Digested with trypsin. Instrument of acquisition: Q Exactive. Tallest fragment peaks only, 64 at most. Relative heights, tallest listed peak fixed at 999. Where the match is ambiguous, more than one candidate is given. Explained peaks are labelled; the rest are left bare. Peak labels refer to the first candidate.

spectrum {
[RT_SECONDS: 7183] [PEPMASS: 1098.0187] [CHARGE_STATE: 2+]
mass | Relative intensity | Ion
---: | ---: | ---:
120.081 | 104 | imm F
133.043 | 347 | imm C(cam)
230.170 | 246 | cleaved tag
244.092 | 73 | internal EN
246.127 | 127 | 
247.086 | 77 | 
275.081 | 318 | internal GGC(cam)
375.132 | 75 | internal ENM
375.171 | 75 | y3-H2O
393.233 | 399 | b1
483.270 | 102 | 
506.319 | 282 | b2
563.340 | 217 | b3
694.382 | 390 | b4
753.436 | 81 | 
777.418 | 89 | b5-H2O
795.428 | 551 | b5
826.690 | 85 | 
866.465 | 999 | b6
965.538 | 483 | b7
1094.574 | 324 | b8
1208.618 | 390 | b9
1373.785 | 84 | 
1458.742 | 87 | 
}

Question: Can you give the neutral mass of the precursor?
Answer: That works out to 2194.023 Da: (m/z − 1.00728) × 2.

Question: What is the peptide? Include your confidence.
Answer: (tmt)-YIGMTAVENMFTTGGC(cam)LT
Confidence in the match: 99%

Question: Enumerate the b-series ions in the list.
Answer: b1, b2, b3, b4, b5, b6, b7, b8 and b9.

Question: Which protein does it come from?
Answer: Complement C3 (c3a.2, Q3MU74), residues 1634 to 1651; it is shared, with other genes numbering 1.

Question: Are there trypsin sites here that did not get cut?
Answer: No missed cleavages.

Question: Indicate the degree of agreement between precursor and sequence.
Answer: Taking 1098.0228 as the calculated m/z, the error equals -3.8 ppm.